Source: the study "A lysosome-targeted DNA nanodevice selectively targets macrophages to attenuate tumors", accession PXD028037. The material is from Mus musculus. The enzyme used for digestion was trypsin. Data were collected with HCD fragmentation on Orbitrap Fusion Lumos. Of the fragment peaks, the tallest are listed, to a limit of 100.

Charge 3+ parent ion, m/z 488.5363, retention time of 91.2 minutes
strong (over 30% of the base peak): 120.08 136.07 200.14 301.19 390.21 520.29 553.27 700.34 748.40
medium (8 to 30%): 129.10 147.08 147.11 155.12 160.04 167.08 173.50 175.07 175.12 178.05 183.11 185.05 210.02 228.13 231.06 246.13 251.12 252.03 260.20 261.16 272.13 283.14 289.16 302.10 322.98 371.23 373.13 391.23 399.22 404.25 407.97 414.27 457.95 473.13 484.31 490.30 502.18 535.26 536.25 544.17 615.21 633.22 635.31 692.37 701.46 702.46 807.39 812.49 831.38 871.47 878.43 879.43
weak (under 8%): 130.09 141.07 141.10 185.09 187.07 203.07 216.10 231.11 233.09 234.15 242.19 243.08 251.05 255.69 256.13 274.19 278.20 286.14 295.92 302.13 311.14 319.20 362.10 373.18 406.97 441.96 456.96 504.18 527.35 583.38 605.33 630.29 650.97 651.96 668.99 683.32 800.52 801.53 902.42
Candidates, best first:
- EMN(deam)DAAMFYTNR (strong, 95%)
Modifications: deamidation on N3
Formula: C61H90N16O22S2
Calculated mass: 1462.5857 Da
Precursor mass error: +0.9 ppm
Intensity explained: 39%
Backbone bonds with an ion: 7 of 11
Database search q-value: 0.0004
Taxon: Mus musculus
Fragment assignments: 553.27 is y4; 700.34 is y5; 136.07 is Y immonium; 120.08 is F immonium; 390.21 is y3; 473.13 is b4-H2O; 544.17 is b5-H2O; 831.38 is y6; 175.12 is y1; 302.10 is N(deam)DA internal; 615.21 is b6-H2O; 373.13 is N(deam)DAA internal; 633.22 is b6; 289.16 is y2; 272.13 is y2-NH3; 536.25 is y4-NH3; 535.26 is y4-H2O; 373.18 is y3-NH3; 233.09 is a2; 683.32 is y5-NH3; 902.42 is y7; 362.10 is MN(deam)D internal; 243.08 is b2-H2O